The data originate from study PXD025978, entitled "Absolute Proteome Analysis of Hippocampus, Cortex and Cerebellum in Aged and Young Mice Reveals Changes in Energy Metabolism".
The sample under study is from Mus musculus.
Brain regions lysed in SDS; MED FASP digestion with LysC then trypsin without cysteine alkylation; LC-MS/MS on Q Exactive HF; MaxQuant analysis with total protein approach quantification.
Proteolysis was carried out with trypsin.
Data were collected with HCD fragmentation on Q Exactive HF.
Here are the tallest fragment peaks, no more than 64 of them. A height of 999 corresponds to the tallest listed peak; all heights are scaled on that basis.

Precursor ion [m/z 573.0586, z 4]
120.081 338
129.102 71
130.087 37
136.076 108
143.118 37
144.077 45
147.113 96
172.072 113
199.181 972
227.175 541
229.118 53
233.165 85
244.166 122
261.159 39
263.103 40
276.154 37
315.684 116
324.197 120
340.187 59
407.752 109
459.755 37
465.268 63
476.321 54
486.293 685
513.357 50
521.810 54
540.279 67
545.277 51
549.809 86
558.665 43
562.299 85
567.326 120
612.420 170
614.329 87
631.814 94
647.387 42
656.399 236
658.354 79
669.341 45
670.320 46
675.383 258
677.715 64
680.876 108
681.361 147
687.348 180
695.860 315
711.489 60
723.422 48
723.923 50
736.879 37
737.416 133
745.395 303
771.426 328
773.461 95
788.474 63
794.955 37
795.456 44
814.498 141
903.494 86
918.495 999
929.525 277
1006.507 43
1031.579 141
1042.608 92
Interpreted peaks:
120.081 imm F
695.860 y10++
745.395 y11++
687.348 b7
136.076 imm Y
147.113 y1
614.329 y9++
549.809 y8++
129.102 y1-H2O
540.279 b6
670.320 b7-NH3
669.341 b7-H2O
276.154 y2
130.087 y1-NH3
736.879 y11-NH3++
Peptide: TPLGGNFLVYESFLYRREK (90%)
Molecular formula: C107H161N27O29 | Share of listed intensity explained: 20% | Bonds covered: 8 of 18 | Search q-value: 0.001 | Protein match: FLYWCH-type zinc finger-containing protein 1 (Flywch1, Q8CI03) | Location: 405-423 | Precursor neutral mass: 2288.205 Da | Stretches of unproven order: T1-N6, S12-R17
Looks chimeric with: ILFDGIPLEK [z=2] - b2 227.175, y4 486.293, y6 656.399, y7 771.426, y8 918.495, y9 1031.579